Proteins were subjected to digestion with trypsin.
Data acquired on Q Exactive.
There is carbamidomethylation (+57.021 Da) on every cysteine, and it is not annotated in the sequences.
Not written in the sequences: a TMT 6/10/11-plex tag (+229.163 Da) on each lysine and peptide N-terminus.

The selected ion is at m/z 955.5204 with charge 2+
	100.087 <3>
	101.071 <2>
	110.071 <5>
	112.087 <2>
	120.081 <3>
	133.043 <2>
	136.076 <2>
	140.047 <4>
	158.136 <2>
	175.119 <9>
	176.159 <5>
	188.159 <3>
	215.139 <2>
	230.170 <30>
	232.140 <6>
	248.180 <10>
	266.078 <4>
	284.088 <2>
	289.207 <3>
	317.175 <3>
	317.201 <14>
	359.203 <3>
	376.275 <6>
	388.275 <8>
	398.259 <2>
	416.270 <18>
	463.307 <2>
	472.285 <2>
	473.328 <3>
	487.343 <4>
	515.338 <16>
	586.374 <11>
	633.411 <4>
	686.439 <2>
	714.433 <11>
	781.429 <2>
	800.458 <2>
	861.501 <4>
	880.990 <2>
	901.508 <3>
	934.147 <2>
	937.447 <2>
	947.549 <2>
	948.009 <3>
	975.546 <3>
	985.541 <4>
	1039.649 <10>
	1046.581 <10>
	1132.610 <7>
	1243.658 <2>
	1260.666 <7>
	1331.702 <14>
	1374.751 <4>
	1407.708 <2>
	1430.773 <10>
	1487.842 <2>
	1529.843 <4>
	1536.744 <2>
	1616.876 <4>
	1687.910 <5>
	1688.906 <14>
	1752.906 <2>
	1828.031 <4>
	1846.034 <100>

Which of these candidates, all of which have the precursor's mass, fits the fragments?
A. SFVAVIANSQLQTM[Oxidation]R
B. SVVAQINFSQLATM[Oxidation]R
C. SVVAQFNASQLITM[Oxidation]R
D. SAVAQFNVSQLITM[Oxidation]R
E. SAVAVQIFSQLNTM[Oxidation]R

(C)
For the b and y ions, the match counts are 3 for A, 7 for B, 11 for C, 5 for D and 3 for E.

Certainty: high
Ions assigned:
101.071	immonium Q
112.087	immonium R-17
120.081	immonium F
175.119	y1
230.170	cleaved tag
289.207	a1
317.201	b1
359.203	y3-64
388.275	a2
398.259	b2-18
416.270	b2
472.285	y4-64
487.343	a3
515.338	b3
586.374	b4
686.439	a5
714.433	b5
800.458	y7-64
861.501	b6
947.549	a7
975.546	b7
985.541	y9-64
1046.581	b8
1132.610	y10-64
1243.658	b10-18
1260.666	y11-64
1331.702	y12-64
1374.751	b11
1430.773	y13-64
1487.842	b12
1529.843	y14-64